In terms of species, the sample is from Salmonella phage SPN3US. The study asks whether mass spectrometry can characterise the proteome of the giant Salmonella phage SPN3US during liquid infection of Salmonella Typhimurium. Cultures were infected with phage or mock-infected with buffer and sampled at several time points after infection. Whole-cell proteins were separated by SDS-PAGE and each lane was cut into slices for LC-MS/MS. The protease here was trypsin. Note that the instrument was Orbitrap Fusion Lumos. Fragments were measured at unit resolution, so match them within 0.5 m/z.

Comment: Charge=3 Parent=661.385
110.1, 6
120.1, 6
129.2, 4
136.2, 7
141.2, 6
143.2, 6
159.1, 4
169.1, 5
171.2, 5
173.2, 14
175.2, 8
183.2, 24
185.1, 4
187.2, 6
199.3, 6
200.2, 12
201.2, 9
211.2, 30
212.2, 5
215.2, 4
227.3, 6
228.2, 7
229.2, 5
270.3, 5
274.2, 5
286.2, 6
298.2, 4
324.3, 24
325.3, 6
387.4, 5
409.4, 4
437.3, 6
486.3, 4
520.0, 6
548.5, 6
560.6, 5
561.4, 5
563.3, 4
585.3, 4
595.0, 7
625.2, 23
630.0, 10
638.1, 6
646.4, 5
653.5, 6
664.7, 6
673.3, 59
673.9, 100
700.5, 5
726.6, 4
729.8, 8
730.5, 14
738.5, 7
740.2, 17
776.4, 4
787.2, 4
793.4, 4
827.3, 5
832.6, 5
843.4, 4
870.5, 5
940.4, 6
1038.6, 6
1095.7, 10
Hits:
1) SLPLILPPLQEQHEIVR | 99%
Chemical formula: C91H152N24O25 | Theoretical neutral mass: 1981.1360 Da | Intensity explained: 28% | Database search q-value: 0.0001 | Precursor neutral mass: 1981.133 Da
Explained peaks:
110.1, 6 = H immonium
120.1, 6 = ?
129.2, 4 = ?
136.2, 7 = ?
141.2, 6 = ?
143.2, 6 = ?
159.1, 4 = ?
169.1, 5 = ?
171.2, 5 = ?
173.2, 14 = a2+
175.2, 8 = y1+
183.2, 24 = b2-H2O+
185.1, 4 = ?
187.2, 6 = ?
199.3, 6 = ?
200.2, 12 = ?
201.2, 9 = ?
211.2, 30 = ?
212.2, 5 = ?
215.2, 4 = ?
227.3, 6 = ?
228.2, 7 = ?
229.2, 5 = ?
270.3, 5 = ?
274.2, 5 = y2+
286.2, 6 = ?
298.2, 4 = b3+
324.3, 24 = ?
325.3, 6 = ?
387.4, 5 = y3+
409.4, 4 = ?
437.3, 6 = ?
486.3, 4 = ?
520.0, 6 = y8++
548.5, 6 = ?
560.6, 5 = ?
561.4, 5 = ?
563.3, 4 = ?
585.3, 4 = ?
595.0, 7 = ?
625.2, 23 = y10++
630.0, 10 = ?
638.1, 6 = ?
646.4, 5 = ?
653.5, 6 = y5+
664.7, 6 = ?
673.3, 59 = y11++
673.9, 100 = ?
700.5, 5 = ?
726.6, 4 = ?
729.8, 8 = y12++
730.5, 14 = ?
738.5, 7 = ?
740.2, 17 = ?
776.4, 4 = ?
787.2, 4 = ?
793.4, 4 = ?
827.3, 5 = ?
832.6, 5 = ?
843.4, 4 = ?
870.5, 5 = ?
940.4, 6 = ?
1038.6, 6 = y8+
1095.7, 10 = ?